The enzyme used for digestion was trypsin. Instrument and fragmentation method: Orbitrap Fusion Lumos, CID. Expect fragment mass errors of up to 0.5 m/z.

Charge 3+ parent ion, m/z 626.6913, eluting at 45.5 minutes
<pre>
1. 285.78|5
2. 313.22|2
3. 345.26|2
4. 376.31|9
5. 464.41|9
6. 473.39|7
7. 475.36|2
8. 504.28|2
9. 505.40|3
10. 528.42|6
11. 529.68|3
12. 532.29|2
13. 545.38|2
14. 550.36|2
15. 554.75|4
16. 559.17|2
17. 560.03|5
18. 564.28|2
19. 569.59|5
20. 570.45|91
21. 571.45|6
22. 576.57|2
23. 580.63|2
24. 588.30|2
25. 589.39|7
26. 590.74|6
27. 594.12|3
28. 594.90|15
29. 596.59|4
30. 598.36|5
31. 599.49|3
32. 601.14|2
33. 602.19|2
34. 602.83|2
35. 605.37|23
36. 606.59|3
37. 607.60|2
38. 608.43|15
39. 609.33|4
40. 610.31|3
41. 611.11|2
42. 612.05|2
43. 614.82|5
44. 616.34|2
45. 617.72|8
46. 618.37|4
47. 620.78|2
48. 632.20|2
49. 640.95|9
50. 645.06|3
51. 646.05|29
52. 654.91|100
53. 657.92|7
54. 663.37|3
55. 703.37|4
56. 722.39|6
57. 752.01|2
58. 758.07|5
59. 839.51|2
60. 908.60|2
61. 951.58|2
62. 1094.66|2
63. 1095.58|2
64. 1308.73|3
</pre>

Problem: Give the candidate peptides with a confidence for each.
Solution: LSYAEVC[+57.0215]QK[+229.1629]PPK[+229.1629]
Match confidence: near certain

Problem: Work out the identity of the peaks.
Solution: 285.78 y3++, 376.31 y1, 464.41 y4++, 473.39 y2, 528.42 y5++, 570.45 y3, 571.45 y3 13C, 608.43 y6++, 646.05 b9-H2O++, 654.91 b9++, 657.92 y7++, 663.37 b6, 703.37 b10++, 722.39 y8++, 758.07 y9++, 839.51 y10++, 951.58 b8, 1308.73 b9

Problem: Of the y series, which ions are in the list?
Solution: y1, y2, y3, y4, y5, y6, y7, y8, y9 and y10.

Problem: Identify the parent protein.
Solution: La-related protein 4 (LARP4, Q71RC2), residues 617 to 628.

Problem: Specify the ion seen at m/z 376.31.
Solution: m/z 376.31 is y1: the last residue (K), charge 1+.

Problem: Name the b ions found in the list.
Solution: b6, b8, b9 and b10.